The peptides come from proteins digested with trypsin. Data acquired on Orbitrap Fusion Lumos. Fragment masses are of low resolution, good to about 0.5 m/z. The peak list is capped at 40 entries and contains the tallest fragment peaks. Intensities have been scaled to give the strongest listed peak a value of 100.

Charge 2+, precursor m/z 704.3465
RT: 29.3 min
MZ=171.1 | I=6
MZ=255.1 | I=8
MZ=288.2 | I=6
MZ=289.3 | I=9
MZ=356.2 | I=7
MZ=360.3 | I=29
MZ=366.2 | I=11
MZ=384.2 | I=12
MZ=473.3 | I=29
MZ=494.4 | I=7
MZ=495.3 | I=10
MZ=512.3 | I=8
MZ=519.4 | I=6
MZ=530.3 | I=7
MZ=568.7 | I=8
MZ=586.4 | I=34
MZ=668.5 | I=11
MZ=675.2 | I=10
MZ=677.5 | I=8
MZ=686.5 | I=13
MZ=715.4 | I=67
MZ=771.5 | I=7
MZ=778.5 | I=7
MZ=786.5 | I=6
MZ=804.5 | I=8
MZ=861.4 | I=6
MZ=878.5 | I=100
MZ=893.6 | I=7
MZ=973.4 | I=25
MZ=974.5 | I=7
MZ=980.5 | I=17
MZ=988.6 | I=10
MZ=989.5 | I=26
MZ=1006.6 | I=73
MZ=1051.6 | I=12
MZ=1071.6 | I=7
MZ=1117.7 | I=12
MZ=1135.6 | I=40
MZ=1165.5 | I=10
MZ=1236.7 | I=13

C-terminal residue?
Arginine, i.e. R.

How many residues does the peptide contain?
Peptide length = 13 residues.

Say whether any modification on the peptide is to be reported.
The answer is no.

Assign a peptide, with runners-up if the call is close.
GGGTEQYEILANR
Assignment confidence: firm, 99%

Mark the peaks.
878.5 y7 | 1006.6 y8 | 715.4 y6 | 1135.6 y9 | 586.4 y5 | 360.3 y3 | 473.3 y4 | 989.5 y8-NH3 | 1236.7 y10 | 1117.7 y9-H2O | 384.2 b5-H2O | 988.6 y8-H2O | 289.3 y2 | 804.5 b8-H2O | 255.1 b4-H2O | 512.3 b6-H2O | 530.3 b6 | 861.4 y7-NH3

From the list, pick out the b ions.
b6.

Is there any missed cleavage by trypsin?
Count: 0.